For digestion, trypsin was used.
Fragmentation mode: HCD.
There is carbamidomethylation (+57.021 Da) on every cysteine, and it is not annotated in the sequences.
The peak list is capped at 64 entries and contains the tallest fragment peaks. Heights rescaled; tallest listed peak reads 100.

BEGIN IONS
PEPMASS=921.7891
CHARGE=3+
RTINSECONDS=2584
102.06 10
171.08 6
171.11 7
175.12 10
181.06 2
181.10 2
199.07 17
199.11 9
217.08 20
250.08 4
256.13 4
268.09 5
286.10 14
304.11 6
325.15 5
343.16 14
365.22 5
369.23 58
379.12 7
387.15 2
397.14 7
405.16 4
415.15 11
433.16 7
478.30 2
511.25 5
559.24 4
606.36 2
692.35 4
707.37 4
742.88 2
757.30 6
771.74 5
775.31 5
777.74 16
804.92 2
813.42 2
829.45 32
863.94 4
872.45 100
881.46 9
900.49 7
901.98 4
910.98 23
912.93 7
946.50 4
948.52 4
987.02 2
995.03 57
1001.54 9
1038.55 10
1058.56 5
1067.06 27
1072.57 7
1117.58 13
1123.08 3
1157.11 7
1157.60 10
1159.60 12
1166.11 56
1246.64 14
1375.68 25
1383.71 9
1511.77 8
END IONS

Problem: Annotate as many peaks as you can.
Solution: 102.06 = a1, 171.11 = GL internal, 175.12 = y1, 181.10 = PT-H2O internal, 199.07 = b2-H2O, 199.11 = PT internal, 217.08 = b2, 256.13 = PTG internal, 286.10 = b3-H2O, 304.11 = b3, 343.16 = PTGS internal, 365.22 = PAPV internal, 405.16 = a4, 415.15 = b4-H2O, 433.16 = b4, 478.30 = PAPVI internal, 511.25 = PTGSPA internal, 606.36 = PAPVIQ internal, 692.35 = y14²⁺, 757.30 = b8-H2O, 775.31 = b8, 829.45 = y8, 900.49 = y9, 901.98 = y18-H2O²⁺, 910.98 = y18²⁺, 946.50 = y19²⁺, 995.03 = y20²⁺, 1001.54 = y10, 1038.55 = y21²⁺, 1067.06 = y22²⁺, 1072.57 = y11, 1117.58 = y23²⁺, 1157.11 = y24-H2O²⁺, 1157.60 = y24-NH3²⁺, 1159.60 = y12, 1166.11 = y24²⁺, 1246.64 = y13, 1383.71 = y14, 1511.77 = y15

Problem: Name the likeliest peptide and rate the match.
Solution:
#1 ESSEPTGSPAPVIQHSSATAPSNGLSVR | almost certain